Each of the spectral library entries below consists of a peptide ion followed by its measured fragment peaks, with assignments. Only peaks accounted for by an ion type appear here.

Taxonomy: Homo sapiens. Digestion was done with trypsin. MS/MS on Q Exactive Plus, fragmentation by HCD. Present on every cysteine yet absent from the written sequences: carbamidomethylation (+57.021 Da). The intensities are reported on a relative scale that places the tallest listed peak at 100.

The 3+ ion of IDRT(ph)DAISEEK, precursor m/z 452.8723
m/z=102.055, I=17.5 Imm-E
m/z=112.087, I=23.1 Imm-R-NH3
m/z=129.102, I=100.0 y1-H2O+
m/z=130.087, I=41.3 y1-NH3+
m/z=147.113, I=65.6 y1+
m/z=258.145, I=64.8 y2-H2O+
m/z=276.156, I=31.9 y2+
m/z=387.188, I=16.1 y3-H2O+
m/z=492.231, I=77.9 y4+
m/z=568.175, I=15.1 internal-DRT(ph)D
m/z=573.275, I=34.6 y10-H3PO4++
m/z=583.284, I=34.0 b5-H3PO4+
m/z=654.322, I=46.0 b6-H3PO4+
m/z=681.258, I=20.7 b5+
m/z=752.300, I=29.3 b6+
Confidence: 99%

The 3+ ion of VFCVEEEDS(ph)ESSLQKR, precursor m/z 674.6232
m/z=102.055, I=21.9 Imm-E
m/z=120.081, I=100.0 Imm-F
m/z=133.043, I=34.9 Imm-C(cam)
m/z=175.119, I=26.9 y1+
m/z=199.071, I=10.7 internal-ES-H2O
m/z=201.124, I=13.3 internal-SL
m/z=217.081, I=23.2 internal-ES
m/z=219.149, I=64.0 a2+
m/z=229.118, I=10.4 internal-VE
m/z=232.111, I=52.1 internal-CV-CO
m/z=241.081, I=10.2 internal-EE-H2O
m/z=245.077, I=52.4 internal-ED
m/z=247.143, I=18.2 b2+
m/z=259.092, I=9.8 internal-EE
m/z=260.106, I=17.2 internal-CV
m/z=303.213, I=9.9 y2+
m/z=308.106, I=14.0 internal-FC
m/z=358.160, I=15.6 internal-VEE
m/z=389.149, I=13.4 internal-CVE
m/z=407.174, I=14.5 b3+
m/z=431.272, I=10.7 y3+
m/z=516.260, I=12.0 y9-H3PO4++
m/z=645.300, I=14.0 y11-H3PO4++
m/z=709.826, I=15.1 y12-H3PO4++
m/z=718.418, I=16.4 y6+
m/z=759.358, I=15.4 y13-H3PO4++
m/z=839.373, I=14.1 y14-H3PO4++
m/z=1031.513, I=23.4 y9-H3PO4+
m/z=1160.543, I=11.1 y10-H3PO4+
m/z=1418.642, I=12.1 y12-H3PO4+
Confidence: 95%

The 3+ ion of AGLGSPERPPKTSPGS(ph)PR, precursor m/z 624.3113
m/z=143.118, I=10.2 internal-GL-CO
m/z=171.113, I=11.8 internal-GL
m/z=175.119, I=10.2 y1+
m/z=242.150, I=8.6 b3+
m/z=272.172, I=100.0 y2+
m/z=358.208, I=9.8 a5+
m/z=368.192, I=6.9 b5-H2O+
m/z=383.204, I=3.7 internal-PER
m/z=386.202, I=3.6 b5+
m/z=495.267, I=8.4 y5-H3PO4+
m/z=582.298, I=3.8 y6-H3PO4+
m/z=591.649, I=8.3 precursor-H3PO4+++
m/z=593.244, I=3.6 y5+
m/z=683.341, I=6.1 y7-H3PO4+
m/z=694.376, I=95.7 y13-H3PO4++
m/z=737.891, I=30.7 y14-H3PO4++
m/z=743.366, I=34.7 y13++
m/z=766.402, I=99.9 y15-H3PO4++
m/z=786.874, I=9.3 y14++
m/z=806.384, I=10.0 y15-H2O++
m/z=815.391, I=31.4 y15++
m/z=822.939, I=9.9 y16-H3PO4++
m/z=851.452, I=7.7 y17-H3PO4++
Confidence: 99%